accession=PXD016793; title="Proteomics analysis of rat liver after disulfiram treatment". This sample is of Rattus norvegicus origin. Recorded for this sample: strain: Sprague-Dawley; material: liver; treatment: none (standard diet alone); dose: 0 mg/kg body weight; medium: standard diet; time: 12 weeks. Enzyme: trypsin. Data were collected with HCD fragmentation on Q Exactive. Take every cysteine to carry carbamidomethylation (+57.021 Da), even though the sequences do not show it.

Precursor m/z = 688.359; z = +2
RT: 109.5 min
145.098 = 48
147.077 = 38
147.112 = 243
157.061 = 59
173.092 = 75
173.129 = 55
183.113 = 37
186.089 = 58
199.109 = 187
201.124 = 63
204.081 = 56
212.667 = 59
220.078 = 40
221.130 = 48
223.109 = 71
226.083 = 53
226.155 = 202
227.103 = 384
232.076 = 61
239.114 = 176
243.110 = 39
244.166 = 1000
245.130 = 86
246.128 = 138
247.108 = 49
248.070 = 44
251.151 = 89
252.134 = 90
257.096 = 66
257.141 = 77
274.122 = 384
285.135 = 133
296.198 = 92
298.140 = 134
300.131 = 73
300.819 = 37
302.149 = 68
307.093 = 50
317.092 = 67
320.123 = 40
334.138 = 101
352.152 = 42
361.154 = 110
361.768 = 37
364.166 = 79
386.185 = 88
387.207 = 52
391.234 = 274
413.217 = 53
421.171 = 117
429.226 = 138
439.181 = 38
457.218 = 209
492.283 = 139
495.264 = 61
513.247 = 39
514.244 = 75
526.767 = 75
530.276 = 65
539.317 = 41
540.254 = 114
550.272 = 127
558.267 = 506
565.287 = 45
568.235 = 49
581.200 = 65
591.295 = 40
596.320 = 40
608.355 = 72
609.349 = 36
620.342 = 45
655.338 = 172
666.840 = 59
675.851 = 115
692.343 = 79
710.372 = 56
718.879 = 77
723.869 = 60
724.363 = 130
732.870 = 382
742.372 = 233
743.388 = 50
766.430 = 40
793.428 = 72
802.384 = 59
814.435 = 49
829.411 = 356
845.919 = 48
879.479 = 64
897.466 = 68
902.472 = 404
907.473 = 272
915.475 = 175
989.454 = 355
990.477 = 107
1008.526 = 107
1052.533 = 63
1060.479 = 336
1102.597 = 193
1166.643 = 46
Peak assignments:
| m/z | ion |
|---|---|
| 147.112 | y1 |
| 364.166 | y3 |
| 591.295 | y5 |
| 692.343 | y6 |
| 902.472 | y8 |
| 495.264 | y9++ |
| 1102.597 | y10 |
| 274.122 | b2 |
| 387.207 | b3 |
| 246.128 | a2 |
Best match: LCLSPLTNLCGK
Chance of being right: 90%
Elemental formula: C58H102N16O18S2
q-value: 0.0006
From protein: All-trans-retinol dehydrogenase [NAD(+)] ADH4 (Adh4, Q64563)
Position in protein: 103-114
Organism: Rattus norvegicus
Measured neutral mass: 1374.703 Da
Order not fixed by the main ion series: L1-C2, P5-L6, N8-L9, C10-G11
Apparently also in the isolation window: ATFHTPFIHLGQNPEACSSYTFPK/4 at m/z 688.33, with b2 173.092, y2 244.166, y3 391.234, b4 457.218, y4 492.283, b5 558.267, y7 829.411, b8 915.475, b9 1052.533, y9 1060.479